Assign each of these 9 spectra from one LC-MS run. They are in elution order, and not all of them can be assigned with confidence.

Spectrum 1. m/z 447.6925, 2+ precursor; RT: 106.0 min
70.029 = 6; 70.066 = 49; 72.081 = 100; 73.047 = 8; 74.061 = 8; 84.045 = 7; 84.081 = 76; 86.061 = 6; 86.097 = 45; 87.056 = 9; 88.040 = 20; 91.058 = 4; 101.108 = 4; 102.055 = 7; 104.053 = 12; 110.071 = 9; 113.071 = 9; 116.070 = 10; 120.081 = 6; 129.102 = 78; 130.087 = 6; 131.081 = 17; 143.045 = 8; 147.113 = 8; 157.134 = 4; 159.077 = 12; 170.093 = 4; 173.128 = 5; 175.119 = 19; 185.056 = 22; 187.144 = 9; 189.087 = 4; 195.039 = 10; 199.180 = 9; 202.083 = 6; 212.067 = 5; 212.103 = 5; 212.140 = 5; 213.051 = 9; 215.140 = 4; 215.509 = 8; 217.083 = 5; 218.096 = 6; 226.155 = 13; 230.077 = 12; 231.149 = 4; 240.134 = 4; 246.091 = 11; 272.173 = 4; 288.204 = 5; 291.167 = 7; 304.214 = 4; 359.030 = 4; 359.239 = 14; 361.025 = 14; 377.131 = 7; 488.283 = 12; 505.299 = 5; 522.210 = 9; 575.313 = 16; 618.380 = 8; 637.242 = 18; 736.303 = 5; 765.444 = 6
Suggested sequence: GTVDC(cm)WR, probability 35%
Assigned peaks: 175.119 = y1, 522.210 = y3, 637.242 = y4, 736.303 = y5, 159.077 = b2, 240.134 = b3-H2O, 131.081 = a2, 72.081 = imm(V), 74.061 = imm(T), 88.040 = imm(D)

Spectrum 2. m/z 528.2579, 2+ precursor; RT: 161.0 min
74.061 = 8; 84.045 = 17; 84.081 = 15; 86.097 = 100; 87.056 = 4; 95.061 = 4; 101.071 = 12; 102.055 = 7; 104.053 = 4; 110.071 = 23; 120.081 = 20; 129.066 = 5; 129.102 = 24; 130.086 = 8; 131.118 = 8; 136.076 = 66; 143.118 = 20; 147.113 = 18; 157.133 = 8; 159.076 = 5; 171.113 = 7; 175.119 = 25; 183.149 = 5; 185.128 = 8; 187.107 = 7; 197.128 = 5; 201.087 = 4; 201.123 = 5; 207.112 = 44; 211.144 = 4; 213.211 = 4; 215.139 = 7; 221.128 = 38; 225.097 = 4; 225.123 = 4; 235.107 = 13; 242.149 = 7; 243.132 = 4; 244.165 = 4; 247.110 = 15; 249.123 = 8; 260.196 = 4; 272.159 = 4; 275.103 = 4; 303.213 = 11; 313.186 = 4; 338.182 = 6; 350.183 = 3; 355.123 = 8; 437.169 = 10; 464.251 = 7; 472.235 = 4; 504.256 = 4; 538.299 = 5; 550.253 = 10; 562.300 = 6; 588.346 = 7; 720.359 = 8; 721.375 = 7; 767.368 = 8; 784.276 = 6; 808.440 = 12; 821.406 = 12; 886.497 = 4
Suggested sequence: AYTGILC(cm)EK, probability 70%
Assigned peaks: 147.113 = y1, 437.169 = y3, 550.253 = y4, 720.359 = y6, 821.406 = y7, 235.107 = b2, 129.102 = y1-H2O, 130.086 = y1-NH3, 207.112 = a2, 272.159 = internal TGI, 74.061 = imm(T), 84.045 = imm(E-H2O), 84.081 = imm(K-NH3), 86.097 = imm(L/I), 102.055 = imm(E), 136.076 = imm(Y)

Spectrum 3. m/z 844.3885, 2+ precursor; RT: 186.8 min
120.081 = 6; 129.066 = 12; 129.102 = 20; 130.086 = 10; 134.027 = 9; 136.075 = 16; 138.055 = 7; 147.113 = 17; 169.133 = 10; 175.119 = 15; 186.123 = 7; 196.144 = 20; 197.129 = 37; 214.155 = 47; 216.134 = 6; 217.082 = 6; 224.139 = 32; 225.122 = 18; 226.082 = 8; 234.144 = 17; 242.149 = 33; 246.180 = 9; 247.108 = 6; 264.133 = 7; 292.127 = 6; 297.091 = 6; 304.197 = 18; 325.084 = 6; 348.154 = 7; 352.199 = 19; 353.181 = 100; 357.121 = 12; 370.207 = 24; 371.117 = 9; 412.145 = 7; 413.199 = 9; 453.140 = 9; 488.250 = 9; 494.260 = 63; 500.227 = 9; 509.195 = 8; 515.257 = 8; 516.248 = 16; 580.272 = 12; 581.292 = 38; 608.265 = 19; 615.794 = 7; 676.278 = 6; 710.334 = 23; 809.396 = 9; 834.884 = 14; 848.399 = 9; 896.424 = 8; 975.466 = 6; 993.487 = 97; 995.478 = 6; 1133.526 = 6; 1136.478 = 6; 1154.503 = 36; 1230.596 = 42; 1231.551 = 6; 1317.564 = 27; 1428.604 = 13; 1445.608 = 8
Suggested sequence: QLQYC(cm)PSVESPYSK as its M+1 isotope, probability 99%
Bond coverage: 10 of 13
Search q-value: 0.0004
Assigned peaks: 147.113 = y1, 234.144 = y2, 494.260 = y4, 581.292 = y5, 710.334 = y6, 809.396 = y7, 993.487 = y9, 1154.503 = y10, 1317.564 = y11, 242.149 = b2, 370.207 = b3, 129.102 = y1-H2O, 130.086 = y1-NH3, 216.134 = y2-H2O, 1428.604 = y12-NH3, 224.139 = b2-H2O, 225.122 = b2-NH3, 352.199 = b3-H2O, 353.181 = b3-NH3, 515.257 = b4-H2O, 516.248 = b4-NH3, 676.278 = b5-H2O, 214.155 = a2, 834.884 = prec-H2O²⁺, 217.082 = internal ES, 264.133 = internal QY-CO, 292.127 = internal QY, 297.091 = internal YC(cm)-CO, 325.084 = internal YC(cm), 348.154 = internal SPY, 413.199 = internal PSVE, 453.140 = internal QYC(cm), 136.075 = imm(Y)

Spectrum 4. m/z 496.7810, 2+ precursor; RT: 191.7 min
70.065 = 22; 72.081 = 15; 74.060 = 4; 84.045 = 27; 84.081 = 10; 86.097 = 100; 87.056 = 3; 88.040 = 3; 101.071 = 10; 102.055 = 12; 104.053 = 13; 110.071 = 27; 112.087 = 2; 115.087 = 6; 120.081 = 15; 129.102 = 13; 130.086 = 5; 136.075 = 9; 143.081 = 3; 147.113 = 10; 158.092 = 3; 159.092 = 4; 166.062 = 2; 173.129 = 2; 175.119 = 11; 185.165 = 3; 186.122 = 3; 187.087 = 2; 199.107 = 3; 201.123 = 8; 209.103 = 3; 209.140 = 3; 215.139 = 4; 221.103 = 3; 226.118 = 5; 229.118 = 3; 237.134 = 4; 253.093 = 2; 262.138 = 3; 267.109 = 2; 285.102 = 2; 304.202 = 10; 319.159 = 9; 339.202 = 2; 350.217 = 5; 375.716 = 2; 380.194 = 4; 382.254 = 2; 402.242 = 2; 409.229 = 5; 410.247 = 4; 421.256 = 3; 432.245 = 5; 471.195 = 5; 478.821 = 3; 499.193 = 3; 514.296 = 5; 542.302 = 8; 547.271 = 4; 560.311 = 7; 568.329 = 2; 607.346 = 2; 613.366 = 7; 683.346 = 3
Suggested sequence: LEHVELPR, probability 45%
Assigned peaks: 175.119 = y1, 514.296 = y4, 613.366 = y5, 375.716 = y6²⁺, 380.194 = b3, 158.092 = y1-NH3, 215.139 = a2, 201.123 = internal VE-CO, 209.140 = internal HV-CO, 229.118 = internal VE, 237.134 = internal HV, 267.109 = internal EH, 70.065 = imm(P), 72.081 = imm(V), 84.045 = imm(E-H2O), 86.097 = imm(L/I), 102.055 = imm(E), 110.071 = imm(H), 112.087 = imm(R-NH3)

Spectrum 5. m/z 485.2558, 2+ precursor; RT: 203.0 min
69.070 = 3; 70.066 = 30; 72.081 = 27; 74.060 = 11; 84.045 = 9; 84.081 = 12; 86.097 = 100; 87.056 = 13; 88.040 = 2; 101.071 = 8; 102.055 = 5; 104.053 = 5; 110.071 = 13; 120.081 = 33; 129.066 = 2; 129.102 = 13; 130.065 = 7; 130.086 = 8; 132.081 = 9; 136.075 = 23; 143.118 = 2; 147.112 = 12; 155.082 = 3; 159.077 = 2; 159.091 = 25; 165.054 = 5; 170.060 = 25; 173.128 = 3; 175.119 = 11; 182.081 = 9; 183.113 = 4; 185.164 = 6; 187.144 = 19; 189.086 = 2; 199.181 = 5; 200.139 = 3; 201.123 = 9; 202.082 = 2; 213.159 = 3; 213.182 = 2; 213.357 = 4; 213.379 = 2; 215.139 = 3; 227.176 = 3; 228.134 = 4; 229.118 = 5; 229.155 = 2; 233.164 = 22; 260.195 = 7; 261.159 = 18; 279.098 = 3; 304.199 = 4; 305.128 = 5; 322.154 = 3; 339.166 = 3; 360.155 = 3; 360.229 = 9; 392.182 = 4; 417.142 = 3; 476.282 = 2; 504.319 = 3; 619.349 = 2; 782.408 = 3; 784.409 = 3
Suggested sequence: WYDLMIK as its M+1 isotope, probability 80%
Assigned peaks: 147.112 = y1, 260.195 = y2, 504.319 = y4, 619.349 = y5, 782.408 = y6, 129.102 = y1-H2O, 130.086 = y1-NH3, 322.154 = a2, 360.155 = internal DLM, 392.182 = internal YDL, 84.081 = imm(K-NH3), 86.097 = imm(L/I), 88.040 = imm(D), 104.053 = imm(M), 136.075 = imm(Y), 159.091 = imm(W)

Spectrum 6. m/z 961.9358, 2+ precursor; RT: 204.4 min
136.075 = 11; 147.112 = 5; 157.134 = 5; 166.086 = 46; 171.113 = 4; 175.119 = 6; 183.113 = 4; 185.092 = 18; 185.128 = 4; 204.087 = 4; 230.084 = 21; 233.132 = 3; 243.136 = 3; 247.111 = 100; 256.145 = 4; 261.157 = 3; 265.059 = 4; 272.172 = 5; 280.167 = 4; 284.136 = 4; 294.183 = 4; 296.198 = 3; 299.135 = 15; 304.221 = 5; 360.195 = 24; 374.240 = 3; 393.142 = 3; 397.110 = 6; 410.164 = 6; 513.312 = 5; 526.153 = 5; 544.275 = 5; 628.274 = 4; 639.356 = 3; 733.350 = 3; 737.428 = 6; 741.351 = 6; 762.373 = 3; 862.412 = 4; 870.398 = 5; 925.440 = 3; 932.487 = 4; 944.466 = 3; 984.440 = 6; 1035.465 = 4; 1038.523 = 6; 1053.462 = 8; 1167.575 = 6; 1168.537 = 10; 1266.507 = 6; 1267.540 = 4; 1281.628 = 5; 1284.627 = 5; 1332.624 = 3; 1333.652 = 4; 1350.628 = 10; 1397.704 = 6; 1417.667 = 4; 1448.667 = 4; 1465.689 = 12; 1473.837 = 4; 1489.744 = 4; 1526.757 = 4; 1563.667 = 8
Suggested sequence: VM(ox)IPTVPHTEYIENS(ph)P, probability 90%
Precursor mass error: +2.0 ppm
Bond coverage: 6 of 15
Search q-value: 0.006
Assigned peaks: 397.110 = y3, 526.153 = y4, 1266.507 = y10, 1563.667 = y13, 247.111 = b2, 360.195 = b3, 1284.627 = b11, 1397.704 = b12, 1526.757 = b13, 185.092 = y2-H3PO4, 265.059 = y2-H2O, 299.135 = y3-H3PO4, 1168.537 = y10-H3PO4, 1465.689 = y13-H3PO4, 733.350 = y13-H3PO4²⁺, 183.113 = b2-CH4SO, 296.198 = b3-CH4SO, 639.356 = b6-H2O, 243.136 = internal IE, 628.274 = internal PHTEY, 741.351 = internal PHTEYI, 136.075 = imm(Y)

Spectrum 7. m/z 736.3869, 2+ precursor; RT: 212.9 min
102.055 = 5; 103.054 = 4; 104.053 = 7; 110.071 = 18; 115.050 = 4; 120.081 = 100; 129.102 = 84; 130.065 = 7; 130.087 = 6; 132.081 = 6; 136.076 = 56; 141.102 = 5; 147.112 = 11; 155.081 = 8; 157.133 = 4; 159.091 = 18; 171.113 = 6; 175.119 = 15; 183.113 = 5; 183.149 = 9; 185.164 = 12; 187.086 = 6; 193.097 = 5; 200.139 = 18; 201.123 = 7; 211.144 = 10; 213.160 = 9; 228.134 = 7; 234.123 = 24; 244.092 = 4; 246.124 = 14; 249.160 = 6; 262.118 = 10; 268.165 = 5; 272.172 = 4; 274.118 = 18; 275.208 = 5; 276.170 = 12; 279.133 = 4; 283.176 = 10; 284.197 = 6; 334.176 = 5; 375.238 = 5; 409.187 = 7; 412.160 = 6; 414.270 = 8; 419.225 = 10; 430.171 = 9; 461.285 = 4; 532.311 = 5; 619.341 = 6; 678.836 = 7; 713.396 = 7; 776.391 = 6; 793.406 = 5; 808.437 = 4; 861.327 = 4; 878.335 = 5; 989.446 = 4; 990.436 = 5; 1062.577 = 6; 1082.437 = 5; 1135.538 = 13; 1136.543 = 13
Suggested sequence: NFFTQTLSLGSQK as its M+1 isotope, probability 85%
Bond coverage: 6 of 12
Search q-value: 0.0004
Assigned peaks: 147.112 = y1, 419.225 = y4, 532.311 = y5, 619.341 = y6, 1062.577 = y10, 262.118 = b2, 409.187 = b3, 129.102 = y1-H2O, 130.087 = y1-NH3, 234.123 = a2, 120.081 = imm(F)

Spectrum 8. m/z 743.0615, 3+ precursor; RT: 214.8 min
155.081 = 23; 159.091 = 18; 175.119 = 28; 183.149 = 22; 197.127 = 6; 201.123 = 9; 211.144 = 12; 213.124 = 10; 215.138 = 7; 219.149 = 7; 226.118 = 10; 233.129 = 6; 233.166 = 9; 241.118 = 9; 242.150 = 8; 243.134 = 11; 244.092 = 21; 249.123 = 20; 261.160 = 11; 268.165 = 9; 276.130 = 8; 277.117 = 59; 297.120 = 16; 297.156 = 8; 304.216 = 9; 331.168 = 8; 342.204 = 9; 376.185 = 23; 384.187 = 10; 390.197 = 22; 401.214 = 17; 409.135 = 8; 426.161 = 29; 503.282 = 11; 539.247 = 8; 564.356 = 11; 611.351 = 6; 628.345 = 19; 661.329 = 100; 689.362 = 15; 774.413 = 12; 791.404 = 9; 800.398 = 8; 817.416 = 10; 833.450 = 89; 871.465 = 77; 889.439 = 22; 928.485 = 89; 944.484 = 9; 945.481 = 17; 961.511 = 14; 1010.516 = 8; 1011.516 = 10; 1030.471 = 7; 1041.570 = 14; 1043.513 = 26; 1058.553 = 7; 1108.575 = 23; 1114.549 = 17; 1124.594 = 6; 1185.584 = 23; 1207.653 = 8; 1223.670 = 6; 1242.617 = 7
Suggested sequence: LGAGAAGLYDPGAALGPLPYPER as its M+1 isotope, probability 99%
Bond coverage: 12 of 22
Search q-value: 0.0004
Assigned peaks: 175.119 = y1, 401.214 = y3, 661.329 = y5, 331.168 = y5²⁺, 871.465 = y7, 928.485 = y8, 1041.570 = y9, 242.150 = b3, 611.351 = b8, 774.413 = b9, 889.439 = b10, 1043.513 = b12, 1114.549 = b13, 1185.584 = b14, 384.187 = y3-NH3, 226.118 = internal PGA, 268.165 = internal LGP, 297.156 = internal PGAA

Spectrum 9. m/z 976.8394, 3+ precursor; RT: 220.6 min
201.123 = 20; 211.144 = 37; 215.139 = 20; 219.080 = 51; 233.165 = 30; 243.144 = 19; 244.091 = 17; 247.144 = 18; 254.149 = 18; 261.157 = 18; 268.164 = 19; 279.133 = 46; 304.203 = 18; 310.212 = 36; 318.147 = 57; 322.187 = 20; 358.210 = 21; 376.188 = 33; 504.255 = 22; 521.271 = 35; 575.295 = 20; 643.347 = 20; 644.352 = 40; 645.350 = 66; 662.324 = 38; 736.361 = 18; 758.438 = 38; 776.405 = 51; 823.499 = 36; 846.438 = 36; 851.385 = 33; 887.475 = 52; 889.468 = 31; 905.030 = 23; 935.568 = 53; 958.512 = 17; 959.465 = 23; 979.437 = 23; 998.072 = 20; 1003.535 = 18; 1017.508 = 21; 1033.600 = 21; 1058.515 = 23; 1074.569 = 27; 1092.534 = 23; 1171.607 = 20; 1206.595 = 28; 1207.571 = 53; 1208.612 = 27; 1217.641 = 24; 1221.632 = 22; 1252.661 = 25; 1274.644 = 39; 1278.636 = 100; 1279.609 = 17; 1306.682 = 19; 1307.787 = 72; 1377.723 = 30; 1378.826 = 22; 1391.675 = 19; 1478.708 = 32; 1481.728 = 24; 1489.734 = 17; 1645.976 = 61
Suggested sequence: M(ox)AVDQDWASVYPVAAPFKPSAVPLPVR as its M+1 isotope, probability 65% / M(ox)AVDQ(deam)DWASVYPVAAPFKPSAVPLPVR, probability 25%
The extra dalton could be deamidation or an isotope peak.
Assigned peaks, taking the likeliest candidate: 935.568 = y9, 1307.787 = y12, 1378.826 = y13, 1645.976 = y16, 823.499 = y16²⁺, 905.030 = y17²⁺, 998.072 = y19²⁺, 1033.600 = y20²⁺, 219.080 = b2, 318.147 = b3, 254.149 = b3-CH4SO, 268.164 = internal PVA, 310.212 = internal VPL

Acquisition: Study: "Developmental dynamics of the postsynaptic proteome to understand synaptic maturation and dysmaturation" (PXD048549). The study's record names Callithrix jacchus and Mus musculus. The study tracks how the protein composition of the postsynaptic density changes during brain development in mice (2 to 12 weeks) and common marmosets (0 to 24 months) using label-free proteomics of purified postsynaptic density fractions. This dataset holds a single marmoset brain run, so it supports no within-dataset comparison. Postsynaptic density purified by differential and sucrose gradient centrifugation; reduction, carboxymethylation, desalting, trypsin digestion; nano-LC C18 250 min gradient on Q Exactive HF-X, positive mode, top-10 data-dependent acquisition, label-free quantification. Sample details: health: normal; time: adult; extract: postsynaptic density fraction. The protein sample was treated with trypsin for digestion. MS2 spectra: HCD, acquired on Q Exactive HF-X.